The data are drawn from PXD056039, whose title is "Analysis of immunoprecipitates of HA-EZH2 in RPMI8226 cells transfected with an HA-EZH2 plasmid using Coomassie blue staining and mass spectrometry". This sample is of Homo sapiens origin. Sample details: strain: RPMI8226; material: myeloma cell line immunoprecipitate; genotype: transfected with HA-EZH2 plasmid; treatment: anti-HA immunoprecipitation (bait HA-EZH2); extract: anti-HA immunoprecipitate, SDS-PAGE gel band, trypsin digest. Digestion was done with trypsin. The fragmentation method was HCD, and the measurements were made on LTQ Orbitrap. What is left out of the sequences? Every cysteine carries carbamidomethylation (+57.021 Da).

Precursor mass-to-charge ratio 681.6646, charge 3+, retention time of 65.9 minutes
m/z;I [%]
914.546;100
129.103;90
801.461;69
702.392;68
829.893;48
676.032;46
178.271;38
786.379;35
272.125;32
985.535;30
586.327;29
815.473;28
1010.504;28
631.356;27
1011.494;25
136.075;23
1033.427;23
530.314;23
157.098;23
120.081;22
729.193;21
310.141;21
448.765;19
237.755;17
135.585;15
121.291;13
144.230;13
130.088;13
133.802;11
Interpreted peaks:
  586.327 y5
  1010.504 y9
  786.379 y14²⁺
  829.893 y15²⁺ +S
  157.098 b2 +GV
  272.125 b3 +D
  130.088 y1-NH3
  129.103 a2
  120.081 immonium F
  136.075 immonium Y
Best match: GVDLSGNDFKGGYFPENVK 0.90
Molecular formula: C92H135N23O30; Monoisotopic mass: 2041.9745 Da; Error: -1.2 ppm; Backbone bonds with an ion: 6 of 18; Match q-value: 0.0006; Source protein: Protein flightless-1 homolog (FLII, Q13045); Precursor neutral mass: 2041.972 Da